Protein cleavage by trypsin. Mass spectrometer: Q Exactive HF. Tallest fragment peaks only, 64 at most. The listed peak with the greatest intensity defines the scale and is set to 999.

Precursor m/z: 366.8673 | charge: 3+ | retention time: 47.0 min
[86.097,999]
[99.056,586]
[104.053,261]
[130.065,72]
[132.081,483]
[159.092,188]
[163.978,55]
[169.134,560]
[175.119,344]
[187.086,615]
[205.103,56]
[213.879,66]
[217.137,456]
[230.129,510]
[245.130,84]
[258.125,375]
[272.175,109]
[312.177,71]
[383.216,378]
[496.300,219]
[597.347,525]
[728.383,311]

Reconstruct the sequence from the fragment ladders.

The precursor sits at m/z 366.8673 with charge 3+, so the neutral mass is 1097.580 Da.

y series, reading in from the C-terminus, initial value water plus a proton (19.018):
y1 175.119: +156.101 = R
y2 312.177: +137.058 = H
y3 383.216: +71.039 = A
y4 496.300: +113.084 = L/I
y5 597.347: +101.047 = T
y6 728.383: +131.036 = M
Spacing between the final y ion and MH+: 370.20 = a gap, left open

Putting the steps together: [gap 370.20]MTLAHR. This is not a full sequence. L = Leu or Ile.

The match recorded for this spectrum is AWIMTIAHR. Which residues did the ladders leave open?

370.20 Da is AWI, whose residues add up to 370.200.
Its calculated mass is 1097.580 Da, and the precursor gives 1097.580.

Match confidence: near certain, 99%
Interpreted peaks: {"175.12": "y1", "312.18": "y2", "383.22": "y3", "496.30": "y4", "597.35": "y5", "728.38": "y6", "258.13": "b2", "230.13": "a2", "217.14": "internal-IM-CO", "245.13": "internal-IM", "86.10": "immonium L/I", "104.05": "immonium M", "159.09": "immonium W"}